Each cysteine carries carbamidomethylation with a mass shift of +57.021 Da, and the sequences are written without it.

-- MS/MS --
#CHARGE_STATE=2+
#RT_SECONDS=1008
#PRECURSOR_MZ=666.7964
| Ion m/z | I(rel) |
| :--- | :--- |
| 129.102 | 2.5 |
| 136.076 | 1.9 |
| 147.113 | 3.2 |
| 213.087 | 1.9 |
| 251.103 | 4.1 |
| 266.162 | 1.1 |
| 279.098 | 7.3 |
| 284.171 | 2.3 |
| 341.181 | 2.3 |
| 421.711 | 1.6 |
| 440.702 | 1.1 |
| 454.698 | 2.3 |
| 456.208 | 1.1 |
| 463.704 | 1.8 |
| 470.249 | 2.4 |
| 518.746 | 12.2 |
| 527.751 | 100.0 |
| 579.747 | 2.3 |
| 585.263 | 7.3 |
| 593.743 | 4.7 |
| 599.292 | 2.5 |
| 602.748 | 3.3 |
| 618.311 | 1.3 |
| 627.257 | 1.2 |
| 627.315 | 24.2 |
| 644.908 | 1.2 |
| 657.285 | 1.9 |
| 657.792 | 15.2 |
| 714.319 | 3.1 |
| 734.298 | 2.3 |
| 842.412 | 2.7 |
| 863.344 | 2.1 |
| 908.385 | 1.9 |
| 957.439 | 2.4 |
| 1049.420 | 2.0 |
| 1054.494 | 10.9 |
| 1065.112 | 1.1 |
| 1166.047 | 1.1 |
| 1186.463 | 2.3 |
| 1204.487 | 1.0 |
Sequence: YDPDKDEWHK
Match confidence: firm
Also possible: none close
Monoisotopic mass: 1331.5782 Da | Matched intensity: 81%
Labelled peaks: 129.10 (y1-H2O), 136.08 (Y immonium), 147.11 (y1), 213.09 (internal DP), 251.10 (a2), 266.16 (y2-H2O), 279.10 (b2), 284.17 (y2), 341.18 (internal PDK), 421.71 (y6^2), 456.21 (internal DPDK), 470.25 (y3), 518.75 (y8-H2O^2), 527.75 (y8^2), 585.26 (y9^2), 593.74 (b9^2), 599.29 (y4), 657.79 (p-H2O^2), 714.32 (y5), 734.30 (b6), 842.41 (y6), 863.34 (b7), 957.44 (y7), 1049.42 (b8), 1054.49 (y8)

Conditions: Ions fragmented via HCD. Material: synthetic peptides.